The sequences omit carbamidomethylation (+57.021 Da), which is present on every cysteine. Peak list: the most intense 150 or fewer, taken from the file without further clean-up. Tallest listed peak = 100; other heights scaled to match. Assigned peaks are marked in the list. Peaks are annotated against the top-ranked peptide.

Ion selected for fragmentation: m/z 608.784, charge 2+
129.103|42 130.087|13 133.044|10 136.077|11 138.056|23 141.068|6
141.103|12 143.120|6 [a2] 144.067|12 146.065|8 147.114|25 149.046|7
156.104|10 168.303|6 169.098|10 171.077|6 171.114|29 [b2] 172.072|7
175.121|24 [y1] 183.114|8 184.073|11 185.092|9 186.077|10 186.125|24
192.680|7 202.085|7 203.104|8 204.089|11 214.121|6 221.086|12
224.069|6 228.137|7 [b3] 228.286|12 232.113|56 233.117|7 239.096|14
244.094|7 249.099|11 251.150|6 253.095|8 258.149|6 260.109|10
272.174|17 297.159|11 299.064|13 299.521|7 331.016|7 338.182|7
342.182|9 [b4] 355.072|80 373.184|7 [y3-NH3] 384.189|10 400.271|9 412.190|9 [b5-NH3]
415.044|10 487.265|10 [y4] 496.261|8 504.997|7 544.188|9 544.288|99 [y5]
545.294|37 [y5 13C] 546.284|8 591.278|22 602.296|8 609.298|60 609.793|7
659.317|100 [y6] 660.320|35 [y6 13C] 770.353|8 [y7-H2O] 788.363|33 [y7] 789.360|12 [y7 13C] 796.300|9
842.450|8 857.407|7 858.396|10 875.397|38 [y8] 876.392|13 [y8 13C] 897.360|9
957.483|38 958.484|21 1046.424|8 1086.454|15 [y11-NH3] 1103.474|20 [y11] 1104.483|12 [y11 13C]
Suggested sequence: LGGNSEN[Deamidated]GPNTR
Posterior probability: 99%
Not ruled out: none close
Modified residues: deamidation on N7; Chemical formula: C47H77N17O21; Monoisotopic mass: 1215.5480 Da; Matched intensity: 38%; Cleavages seen: 9 of 11; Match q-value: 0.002; From protein: Sodium-independent sulfate anion transporter (101746424, A0A8R2AQJ9); Organism: Bombyx mori; Precursor neutral mass: 1215.553 Da

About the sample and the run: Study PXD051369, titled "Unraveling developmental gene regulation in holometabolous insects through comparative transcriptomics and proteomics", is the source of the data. The analysed material came from Bombyx mori. Sample details: material: whole animal; time: egg, freshly laid (white); stage: egg. Proteins were cut into peptides with trypsin. How were the spectra acquired? On Orbitrap Exploris 480, using HCD.